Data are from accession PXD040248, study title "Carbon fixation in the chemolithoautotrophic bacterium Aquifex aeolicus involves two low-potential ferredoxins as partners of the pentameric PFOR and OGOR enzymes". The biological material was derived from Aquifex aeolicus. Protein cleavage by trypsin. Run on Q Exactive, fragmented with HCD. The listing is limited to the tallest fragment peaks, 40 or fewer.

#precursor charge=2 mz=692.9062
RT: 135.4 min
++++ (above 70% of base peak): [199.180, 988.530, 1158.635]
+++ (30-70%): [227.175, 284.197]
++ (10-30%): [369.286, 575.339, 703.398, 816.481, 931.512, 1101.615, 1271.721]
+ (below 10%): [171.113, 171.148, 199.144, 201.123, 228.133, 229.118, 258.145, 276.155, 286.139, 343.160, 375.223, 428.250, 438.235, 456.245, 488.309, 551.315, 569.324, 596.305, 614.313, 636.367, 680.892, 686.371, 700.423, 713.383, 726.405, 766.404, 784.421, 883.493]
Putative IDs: {"ILGLGDIQSLVEK": "very high"}
Mods: none
Calculated monoisotopic mass: 1383.7973 Da
Matched intensity: 89%
Taxon: Aquifex aeolicus
Residues whose order the peaks leave open: E12-K13
Fragment assignments: 171.113 (int. LG), 199.180 (a2), 201.123 (int. SL), 227.175 (b2), 228.133 (int. GLG), 229.118 (int. DI), 258.145 (y2-H2O), 276.155 (y2), 284.197 (b3), 286.139 (int. LGD), 343.160 (int. GLGD), 375.223 (y3), 428.250 (int. QSLV), 488.309 (y4), 551.315 (y10²⁺), 569.324 (b6), 575.339 (y5), 636.367 (y12²⁺), 686.371 (y6-NH3), 703.398 (y6), 816.481 (y7), 931.512 (y8), 988.530 (y9), 1101.615 (y10), 1158.635 (y11), 1271.721 (y12)